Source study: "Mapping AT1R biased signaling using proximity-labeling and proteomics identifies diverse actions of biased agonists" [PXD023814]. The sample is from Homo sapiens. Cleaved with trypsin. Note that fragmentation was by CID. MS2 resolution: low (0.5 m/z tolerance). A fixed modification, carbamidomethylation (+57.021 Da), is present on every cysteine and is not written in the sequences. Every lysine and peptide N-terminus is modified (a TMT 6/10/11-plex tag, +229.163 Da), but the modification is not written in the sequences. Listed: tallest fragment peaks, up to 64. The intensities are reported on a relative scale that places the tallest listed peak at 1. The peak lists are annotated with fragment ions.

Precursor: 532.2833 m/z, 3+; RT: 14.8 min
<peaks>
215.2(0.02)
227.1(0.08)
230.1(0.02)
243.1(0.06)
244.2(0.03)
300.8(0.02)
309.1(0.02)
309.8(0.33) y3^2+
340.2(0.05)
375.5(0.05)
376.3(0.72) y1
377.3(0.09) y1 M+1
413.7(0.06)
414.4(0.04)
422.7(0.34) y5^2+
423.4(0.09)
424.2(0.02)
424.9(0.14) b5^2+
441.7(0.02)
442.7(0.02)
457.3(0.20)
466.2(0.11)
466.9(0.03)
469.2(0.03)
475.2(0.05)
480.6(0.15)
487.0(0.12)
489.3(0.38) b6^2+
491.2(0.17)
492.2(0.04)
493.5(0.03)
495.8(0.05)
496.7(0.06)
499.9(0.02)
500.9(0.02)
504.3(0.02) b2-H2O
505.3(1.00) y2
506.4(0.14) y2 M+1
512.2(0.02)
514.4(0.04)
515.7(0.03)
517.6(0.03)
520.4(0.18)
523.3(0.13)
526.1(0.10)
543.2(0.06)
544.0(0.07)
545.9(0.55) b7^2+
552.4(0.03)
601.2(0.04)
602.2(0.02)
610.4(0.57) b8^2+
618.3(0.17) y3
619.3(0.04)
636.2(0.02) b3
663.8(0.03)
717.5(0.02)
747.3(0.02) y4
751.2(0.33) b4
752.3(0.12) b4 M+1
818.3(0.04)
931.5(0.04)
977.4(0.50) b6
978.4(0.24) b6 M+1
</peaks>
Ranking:
1. YENDPELEK 99%
Formula: C65[13C]8H113N13[15N]2O24 | Theoretical neutral mass: 1593.8292 Da | Error: -0.7 ppm | Cleavages seen: 6 of 8 | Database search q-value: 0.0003 | Taxon: Homo sapiens | Order not fixed by the main ion series: Y1-N3